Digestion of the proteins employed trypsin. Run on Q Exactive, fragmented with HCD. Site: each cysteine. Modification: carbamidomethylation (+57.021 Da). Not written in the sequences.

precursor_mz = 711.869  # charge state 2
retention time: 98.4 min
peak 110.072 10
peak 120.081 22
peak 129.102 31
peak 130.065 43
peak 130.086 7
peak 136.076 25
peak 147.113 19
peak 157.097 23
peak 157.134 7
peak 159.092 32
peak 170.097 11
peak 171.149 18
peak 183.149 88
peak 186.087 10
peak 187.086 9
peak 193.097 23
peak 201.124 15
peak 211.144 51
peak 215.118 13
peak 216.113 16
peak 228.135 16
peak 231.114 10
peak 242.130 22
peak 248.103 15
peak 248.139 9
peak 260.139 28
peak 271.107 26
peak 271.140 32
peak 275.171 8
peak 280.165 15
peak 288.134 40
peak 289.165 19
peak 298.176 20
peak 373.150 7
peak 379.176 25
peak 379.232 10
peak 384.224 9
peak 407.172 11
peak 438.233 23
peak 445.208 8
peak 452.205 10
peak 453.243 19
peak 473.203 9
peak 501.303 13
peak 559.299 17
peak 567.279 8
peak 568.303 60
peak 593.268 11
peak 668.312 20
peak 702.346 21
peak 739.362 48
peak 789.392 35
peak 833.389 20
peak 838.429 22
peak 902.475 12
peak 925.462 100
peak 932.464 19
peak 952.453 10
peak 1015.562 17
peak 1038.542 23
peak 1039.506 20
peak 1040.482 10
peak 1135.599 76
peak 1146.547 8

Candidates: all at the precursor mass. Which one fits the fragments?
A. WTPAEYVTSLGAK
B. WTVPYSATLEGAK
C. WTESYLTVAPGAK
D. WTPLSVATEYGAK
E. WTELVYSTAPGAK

Answer D: WTPLSVATEYGAK.

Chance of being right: 0.99
Peak assignments: 925.462: y_9, 1135.599: y_11, 568.303: y_11++, 739.362: y_7, 288.134: b_2, 159.092: immonium W, 129.102: y_1-H2O, 260.139: a_2, 136.076: immonium Y, 1038.542: y_10, 438.233: y_4, 838.429: y_8, 298.176: int(PLS), 147.113: y_1, 559.299: y_11-H2O++, 201.124: y_2-NH3, 280.165: int(PLS-H2O), 567.279: y_5, 275.171: y_3, 130.086: y_1-NH3